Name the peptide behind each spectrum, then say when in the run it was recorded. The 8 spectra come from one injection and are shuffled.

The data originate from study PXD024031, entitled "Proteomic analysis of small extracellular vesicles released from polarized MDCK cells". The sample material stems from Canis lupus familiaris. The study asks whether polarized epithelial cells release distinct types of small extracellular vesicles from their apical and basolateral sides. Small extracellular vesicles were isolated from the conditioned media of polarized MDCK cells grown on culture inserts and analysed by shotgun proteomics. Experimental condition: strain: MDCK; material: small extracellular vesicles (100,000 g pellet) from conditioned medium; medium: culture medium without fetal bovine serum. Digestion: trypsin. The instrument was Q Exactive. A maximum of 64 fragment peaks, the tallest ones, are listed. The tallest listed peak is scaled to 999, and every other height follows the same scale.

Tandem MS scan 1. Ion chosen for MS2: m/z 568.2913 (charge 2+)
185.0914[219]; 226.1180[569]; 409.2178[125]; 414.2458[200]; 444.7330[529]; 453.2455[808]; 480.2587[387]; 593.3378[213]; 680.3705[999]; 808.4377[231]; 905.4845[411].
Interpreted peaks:
680.3705	y6
453.2455	y8++
226.1180	int. PQ
444.7330	y8-NH3++
905.4845	y8
480.2587	y4
808.4377	y7
593.3378	y5
409.2178	y3
Best match: ETPQSLAFSR (high)
Recorded at 38.0 min

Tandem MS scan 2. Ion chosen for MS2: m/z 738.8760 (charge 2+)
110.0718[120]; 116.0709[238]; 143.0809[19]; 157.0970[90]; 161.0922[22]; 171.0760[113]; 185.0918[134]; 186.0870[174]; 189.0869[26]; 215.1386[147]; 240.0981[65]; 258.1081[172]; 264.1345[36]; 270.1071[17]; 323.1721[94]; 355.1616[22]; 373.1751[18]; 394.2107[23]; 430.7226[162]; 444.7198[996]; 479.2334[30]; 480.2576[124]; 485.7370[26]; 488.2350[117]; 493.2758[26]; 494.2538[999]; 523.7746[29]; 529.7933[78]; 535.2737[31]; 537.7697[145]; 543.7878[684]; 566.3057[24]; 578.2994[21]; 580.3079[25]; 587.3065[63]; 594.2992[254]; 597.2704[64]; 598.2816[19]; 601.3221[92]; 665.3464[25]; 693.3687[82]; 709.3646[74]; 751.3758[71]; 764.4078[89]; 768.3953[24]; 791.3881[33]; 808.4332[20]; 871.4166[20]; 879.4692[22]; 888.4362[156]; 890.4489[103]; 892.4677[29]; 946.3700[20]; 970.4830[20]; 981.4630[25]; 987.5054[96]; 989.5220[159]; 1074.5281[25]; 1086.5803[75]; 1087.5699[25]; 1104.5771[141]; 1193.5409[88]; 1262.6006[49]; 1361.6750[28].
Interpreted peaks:
543.7878	y11-H2O++
116.0709	y1
258.1081	b3-H2O
989.5220	y10-H2O
215.1386	y2
1104.5771	y11
110.0718	H immonium
171.0760	b2-H2O
323.1721	int. PPQ
601.3221	y12++
1086.5803	y11-H2O
709.3646	y7
751.3758	b8-NH3
1262.6006	b13
1361.6750	b14
493.2758	int. PPQAV
189.0869	b2
1087.5699	y11-NH3
768.3953	b8
394.2107	int. PPQA
161.0922	a2
355.1616	b4-H2O
879.4692	y9
808.4332	y8
598.2816	b6
373.1751	b4
Best match: STSPPQAVGSNHVVP (high)
Recorded at 32.3 min

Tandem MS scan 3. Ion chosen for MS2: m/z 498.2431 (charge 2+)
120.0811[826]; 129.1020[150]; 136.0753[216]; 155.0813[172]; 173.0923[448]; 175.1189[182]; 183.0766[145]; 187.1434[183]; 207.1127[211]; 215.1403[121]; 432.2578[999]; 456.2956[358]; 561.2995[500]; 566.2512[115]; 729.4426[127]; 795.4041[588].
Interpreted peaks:
432.2578	y4
120.0811	F immonium
795.4041	y7
561.2995	y5
173.0923	a2
175.1189	y1
183.0766	b2-H2O
Best match: EASFEGISR (high)
Recorded at 31.4 min

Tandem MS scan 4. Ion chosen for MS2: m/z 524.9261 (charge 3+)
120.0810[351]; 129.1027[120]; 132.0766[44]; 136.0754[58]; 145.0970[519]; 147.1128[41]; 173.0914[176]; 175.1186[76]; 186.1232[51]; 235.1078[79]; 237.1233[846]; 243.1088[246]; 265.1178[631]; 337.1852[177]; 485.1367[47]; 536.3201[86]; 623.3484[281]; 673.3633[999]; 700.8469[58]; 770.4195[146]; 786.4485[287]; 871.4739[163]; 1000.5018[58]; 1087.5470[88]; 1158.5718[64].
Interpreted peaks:
145.0970	a2
120.0810	F immonium
623.3484	y6
173.0914	b2
871.4739	y8
770.4195	y7
129.1027	y1-H2O
1087.5470	y10
536.3201	y5
1158.5718	y11
700.8469	y13++
1000.5018	y9
147.1128	y1
Best match: TANQASETFSGFGKK (high)
Recorded at 30.3 min

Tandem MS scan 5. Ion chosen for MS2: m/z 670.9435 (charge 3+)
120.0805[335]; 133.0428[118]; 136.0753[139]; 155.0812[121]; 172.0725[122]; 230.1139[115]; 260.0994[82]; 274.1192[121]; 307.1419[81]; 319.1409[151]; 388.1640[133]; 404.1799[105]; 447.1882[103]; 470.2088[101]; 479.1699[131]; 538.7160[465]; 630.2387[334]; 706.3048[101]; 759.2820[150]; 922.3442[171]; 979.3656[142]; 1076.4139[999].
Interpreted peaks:
1076.4139	y8
538.7160	y8++
120.0805	F immonium
630.2387	y4
922.3442	y6
319.1409	b3
759.2820	y5
979.3656	y7
136.0753	Y immonium
388.1640	int. C(cam)LN
479.1699	b4
172.0725	b2
155.0812	int. PG
133.0428	C(cam) immonium
230.1139	int. TQ
447.1882	int. PGYE
470.2088	y3
706.3048	b6
307.1419	y2
Best match: NGFC(cam)LNTQPGYEC(cam)YC(cam)K (high)
Recorded at 53.4 min

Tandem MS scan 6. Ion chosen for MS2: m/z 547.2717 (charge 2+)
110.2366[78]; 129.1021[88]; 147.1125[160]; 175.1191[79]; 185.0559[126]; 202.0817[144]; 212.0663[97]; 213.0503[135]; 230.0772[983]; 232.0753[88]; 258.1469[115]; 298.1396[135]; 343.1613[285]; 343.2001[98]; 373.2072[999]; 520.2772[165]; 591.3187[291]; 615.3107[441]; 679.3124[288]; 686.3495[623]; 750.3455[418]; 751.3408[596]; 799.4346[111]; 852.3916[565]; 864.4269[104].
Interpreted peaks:
373.2072	y3
751.3408	y6
852.3916	y7
591.3187	y5
520.2772	y4
147.1125	y1
258.1469	y2-H2O
343.2001	b4
129.1021	y1-H2O
232.0753	int. C(cam)A
Best match: AGLTC(cam)AFPEK (high)
Recorded at 37.6 min

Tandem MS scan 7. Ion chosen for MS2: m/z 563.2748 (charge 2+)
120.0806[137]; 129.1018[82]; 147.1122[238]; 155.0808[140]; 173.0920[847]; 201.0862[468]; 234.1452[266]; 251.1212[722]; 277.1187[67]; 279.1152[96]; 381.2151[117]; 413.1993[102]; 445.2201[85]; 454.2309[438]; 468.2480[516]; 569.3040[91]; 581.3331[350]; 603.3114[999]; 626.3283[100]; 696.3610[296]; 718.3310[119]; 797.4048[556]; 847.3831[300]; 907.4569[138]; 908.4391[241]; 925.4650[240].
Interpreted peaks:
173.0920	a2
797.4048	y7
468.2480	y4
201.0862	b2
454.2309	y8-H2O++
581.3331	y5
696.3610	y6
234.1452	y2
908.4391	y8-NH3
925.4650	y8
147.1122	y1
907.4569	y8-H2O
120.0806	F immonium
381.2151	y3
129.1018	y1-H2O
Best match: AEQTDLSFSK (high)
Recorded at 29.9 min

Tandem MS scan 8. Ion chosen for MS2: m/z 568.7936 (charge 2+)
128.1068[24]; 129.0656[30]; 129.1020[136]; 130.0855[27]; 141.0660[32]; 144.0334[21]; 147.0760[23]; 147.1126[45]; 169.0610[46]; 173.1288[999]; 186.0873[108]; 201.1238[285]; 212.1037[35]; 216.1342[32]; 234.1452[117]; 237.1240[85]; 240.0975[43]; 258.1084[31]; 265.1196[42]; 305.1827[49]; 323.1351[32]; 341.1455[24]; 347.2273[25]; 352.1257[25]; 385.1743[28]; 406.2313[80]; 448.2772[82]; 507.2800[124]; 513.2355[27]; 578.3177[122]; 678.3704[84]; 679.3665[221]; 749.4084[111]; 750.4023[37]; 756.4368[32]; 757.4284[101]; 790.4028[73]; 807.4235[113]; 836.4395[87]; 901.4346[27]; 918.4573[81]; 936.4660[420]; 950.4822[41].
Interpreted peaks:
173.1288	a2
936.4660	y9
201.1238	b2
679.3665	y7
129.1020	y1-H2O
507.2800	y5
578.3177	y6
234.1452	y2
807.4235	y8
918.4573	y9-H2O
406.2313	y4
790.4028	y8-NH3
305.1827	y3
147.1126	y1
240.0975	int. EQ-H2O
216.1342	y2-H2O
258.1084	int. EQ
130.0855	y1-NH3
Best match: TVEQTATTASK (high)
Recorded at 10.5 min